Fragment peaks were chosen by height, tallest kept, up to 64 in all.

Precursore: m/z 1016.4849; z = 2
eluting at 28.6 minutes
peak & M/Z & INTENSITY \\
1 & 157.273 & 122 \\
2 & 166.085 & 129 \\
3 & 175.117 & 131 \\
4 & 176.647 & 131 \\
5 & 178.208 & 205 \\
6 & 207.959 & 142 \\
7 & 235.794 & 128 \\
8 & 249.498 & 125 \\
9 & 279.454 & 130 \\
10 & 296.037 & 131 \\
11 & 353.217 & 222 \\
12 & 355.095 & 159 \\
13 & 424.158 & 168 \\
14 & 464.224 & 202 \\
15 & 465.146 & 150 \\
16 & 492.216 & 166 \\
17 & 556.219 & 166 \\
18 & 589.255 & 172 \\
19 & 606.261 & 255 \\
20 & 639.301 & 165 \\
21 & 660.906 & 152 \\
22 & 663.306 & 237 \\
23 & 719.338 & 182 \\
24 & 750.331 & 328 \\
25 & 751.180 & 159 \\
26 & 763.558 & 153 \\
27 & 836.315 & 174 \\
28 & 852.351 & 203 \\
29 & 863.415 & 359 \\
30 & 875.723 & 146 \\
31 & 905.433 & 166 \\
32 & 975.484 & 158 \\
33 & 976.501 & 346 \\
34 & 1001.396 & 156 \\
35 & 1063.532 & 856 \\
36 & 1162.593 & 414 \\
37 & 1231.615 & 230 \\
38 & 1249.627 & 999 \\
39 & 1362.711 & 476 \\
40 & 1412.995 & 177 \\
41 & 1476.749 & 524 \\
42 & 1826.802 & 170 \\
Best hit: VM[Oxidation]GDHNISVSIISQGSSER (0.99)
PTMs: oxidation on M2
Mass error: -6.8 ppm
Bond coverage: 10 of 18
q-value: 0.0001
Source protein: Aspartate kinase (Fjoh_1494, A5FJU6)
Peaks accounted for:
y12	1249.627
y10	1063.532
y14	1476.749
y13	1362.711
y11	1162.593
y8	863.415
y9	976.501
y7	750.331
b6-CH4SO	606.261
y6	663.306
y12-H2O	1231.615
b8-H2O	852.351
b7-CH4SO	719.338
b5	556.219
b5-CH4SO	492.216
y1	175.117

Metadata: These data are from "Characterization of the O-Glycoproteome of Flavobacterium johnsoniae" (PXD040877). Derived from Flavobacterium johnsoniae UW101. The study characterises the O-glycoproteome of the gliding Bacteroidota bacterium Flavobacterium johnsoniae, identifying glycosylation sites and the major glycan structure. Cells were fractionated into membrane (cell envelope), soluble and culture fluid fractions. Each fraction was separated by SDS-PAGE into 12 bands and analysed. Peptides were generated by digestion with trypsin. Instrument: Orbitrap Fusion Lumos.